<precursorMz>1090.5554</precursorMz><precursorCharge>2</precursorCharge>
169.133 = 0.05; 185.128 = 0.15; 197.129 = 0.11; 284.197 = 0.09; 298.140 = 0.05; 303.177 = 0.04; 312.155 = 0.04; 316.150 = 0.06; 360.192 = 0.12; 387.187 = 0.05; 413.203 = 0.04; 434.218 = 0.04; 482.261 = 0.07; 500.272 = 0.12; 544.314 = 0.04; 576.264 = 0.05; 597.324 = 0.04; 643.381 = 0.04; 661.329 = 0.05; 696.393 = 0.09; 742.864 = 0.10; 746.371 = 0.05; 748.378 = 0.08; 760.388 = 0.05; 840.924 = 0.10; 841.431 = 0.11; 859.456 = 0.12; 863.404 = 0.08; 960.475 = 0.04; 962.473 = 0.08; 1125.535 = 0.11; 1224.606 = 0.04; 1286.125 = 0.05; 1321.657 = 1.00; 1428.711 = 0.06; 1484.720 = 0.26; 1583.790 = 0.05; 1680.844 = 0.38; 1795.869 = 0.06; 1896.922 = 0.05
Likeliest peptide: IAVTDPVYPVYVDTNVMAGR (confident)
Formula: C98H154N24O30S; Precursor mass error: -1.0 ppm; Bond coverage: 14 of 19; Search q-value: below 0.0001; Measured neutral mass: 2179.096 Da
Labelled peaks:
* 303.18 = y3
* 434.22 = y4
* 748.38 = y7
* 863.40 = y8
* 962.47 = y9
* 1125.54 = y10
* 1224.61 = y11
* 1321.66 = y12
* 661.33 = y12(2+)
* 1484.72 = y13
* 742.86 = y13(2+)
* 1583.79 = y14
* 1680.84 = y15
* 840.92 = y15(2+)
* 1795.87 = y16
* 1896.92 = y17
* 185.13 = b2
* 284.20 = b3
* 500.27 = b5
* 597.32 = b6
* 696.39 = b7
* 859.46 = b8
* 482.26 = b5-H2O
* 169.13 = int. PV-CO
* 197.13 = int. PV
* 298.14 = int. VTD-H2O
* 312.16 = int. DPV
* 316.15 = int. VTD
* 360.19 = int. PVY
* 387.19 = int. AVTD
* 413.20 = int. VTDP
* 841.43 = y15(2+)+i

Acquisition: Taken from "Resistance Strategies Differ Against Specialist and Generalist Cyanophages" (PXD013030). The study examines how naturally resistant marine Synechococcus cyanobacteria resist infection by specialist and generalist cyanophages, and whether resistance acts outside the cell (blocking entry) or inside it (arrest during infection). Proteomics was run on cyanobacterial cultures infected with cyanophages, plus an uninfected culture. The proteins underwent trypsin digestion. These are HCD spectra acquired on Q Exactive.